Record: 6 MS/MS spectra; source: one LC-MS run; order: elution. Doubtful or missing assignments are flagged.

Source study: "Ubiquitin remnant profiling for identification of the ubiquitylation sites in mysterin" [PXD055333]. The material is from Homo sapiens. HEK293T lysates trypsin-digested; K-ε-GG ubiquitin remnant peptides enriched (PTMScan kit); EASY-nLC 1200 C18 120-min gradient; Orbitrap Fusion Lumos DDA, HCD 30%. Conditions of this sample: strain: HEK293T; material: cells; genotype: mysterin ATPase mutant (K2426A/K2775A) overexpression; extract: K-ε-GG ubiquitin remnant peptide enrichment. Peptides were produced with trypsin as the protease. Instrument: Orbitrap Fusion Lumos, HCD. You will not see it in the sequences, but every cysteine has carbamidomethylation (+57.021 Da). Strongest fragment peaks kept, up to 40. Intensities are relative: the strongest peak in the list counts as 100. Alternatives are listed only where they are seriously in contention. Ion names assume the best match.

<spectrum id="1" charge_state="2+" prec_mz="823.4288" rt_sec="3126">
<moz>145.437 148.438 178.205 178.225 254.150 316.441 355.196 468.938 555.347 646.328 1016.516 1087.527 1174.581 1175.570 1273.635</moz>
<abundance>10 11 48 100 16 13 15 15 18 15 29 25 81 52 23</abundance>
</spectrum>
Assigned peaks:
- 646.33: y(4)
- 1016.52: y(7) +QEL
- 1174.58: y(9) +SA
- 1273.64: y(10) +V
- 254.15: b(3)-H2O
- 355.20: b(4)-H2O
Putative IDs: {"GTITVSAQELK(+114.04)DNR": 0.90}

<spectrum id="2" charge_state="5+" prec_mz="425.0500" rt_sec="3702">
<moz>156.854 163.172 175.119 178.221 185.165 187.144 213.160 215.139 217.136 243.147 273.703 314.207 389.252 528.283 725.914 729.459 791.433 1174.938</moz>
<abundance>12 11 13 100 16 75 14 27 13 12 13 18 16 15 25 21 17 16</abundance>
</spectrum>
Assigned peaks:
- 389.25: y(3) +NKK
- 729.46: y(7)
- 725.91: y(13)++
- 791.43: y(14)++ +M
- 215.14: b(2) +TL
- 314.21: b(3) +V
- 187.14: a(2)
- 185.17: int(LV-CO)
- 213.16: int(LV)
- 243.15: int(NK)
Putative IDs: {"TLVLLMGK(+114.04)EGVHGGLINKK": 0.85, "TLVLLMGKEGVHGGLINK(+114.04)K": 0.05}
The doubt is over which residue is modified.

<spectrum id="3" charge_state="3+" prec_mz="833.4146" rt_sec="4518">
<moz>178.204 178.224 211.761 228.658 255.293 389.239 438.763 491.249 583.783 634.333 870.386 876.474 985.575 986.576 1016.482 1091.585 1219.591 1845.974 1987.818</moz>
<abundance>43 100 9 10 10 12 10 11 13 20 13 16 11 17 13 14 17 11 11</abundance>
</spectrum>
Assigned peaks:
- 634.33: y(5)
- 876.47: y(6) +K(+114.04)
- 1219.59: y(9) +EDV
- 870.39: b(8)
- 583.78: b(11)++ +PQA
Putative IDs: {"SCFGHPLAPQALEDVK(+114.04)TVVCR": 0.90}

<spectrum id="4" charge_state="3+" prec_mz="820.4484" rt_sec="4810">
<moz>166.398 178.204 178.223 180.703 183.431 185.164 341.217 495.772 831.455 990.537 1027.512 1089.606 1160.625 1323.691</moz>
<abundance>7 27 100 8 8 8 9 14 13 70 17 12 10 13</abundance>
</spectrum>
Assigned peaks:
- 990.54: y(7)
- 495.77: y(7)++
- 1089.61: y(8) +V
- 831.46: y(13)++
- 341.22: b(3) +VLQ
- 185.16: a(2)
Putative IDs: {"VLQALGSEPIQYAVPVVK(+114.04)YDR": 0.90}

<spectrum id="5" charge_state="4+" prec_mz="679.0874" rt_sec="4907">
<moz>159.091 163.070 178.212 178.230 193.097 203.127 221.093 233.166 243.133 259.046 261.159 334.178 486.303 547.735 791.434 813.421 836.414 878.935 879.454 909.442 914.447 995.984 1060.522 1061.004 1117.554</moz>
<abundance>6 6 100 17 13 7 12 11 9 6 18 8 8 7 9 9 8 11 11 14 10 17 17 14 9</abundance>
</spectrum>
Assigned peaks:
- 909.44: y(7)
- 878.94: y(16)++
- 914.45: y(17)++ +A
- 995.98: y(18)++ +Y
- 1060.52: y(19)++ +E
- 221.09: b(2) +GY
- 334.18: b(3) +I
- 193.10: a(2)
Putative IDs: {"GYIFLEYASPAHAVDAVK(+114.04)NADGYK": 0.80, "GYIFLEYASPAHAVDAVKNADGYK(+114.04)": 0.10}
The doubt is over which residue is modified.

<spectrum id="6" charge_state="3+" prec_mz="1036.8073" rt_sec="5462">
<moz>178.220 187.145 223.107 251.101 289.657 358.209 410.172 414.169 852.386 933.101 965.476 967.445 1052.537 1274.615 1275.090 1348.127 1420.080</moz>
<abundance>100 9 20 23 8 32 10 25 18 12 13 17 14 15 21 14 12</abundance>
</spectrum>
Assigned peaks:
- 358.21: y(3) +PNK
- 1274.62: y(21)++
- 1348.13: y(22)++ +F
- 251.10: b(2) +SY
- 414.17: b(3) +Y
- 223.11: a(2)
Putative IDs: {"SYYFPVK(+114.04)NVIDGDLCEQFNSMEPNK": 0.60, "something else": 0.40}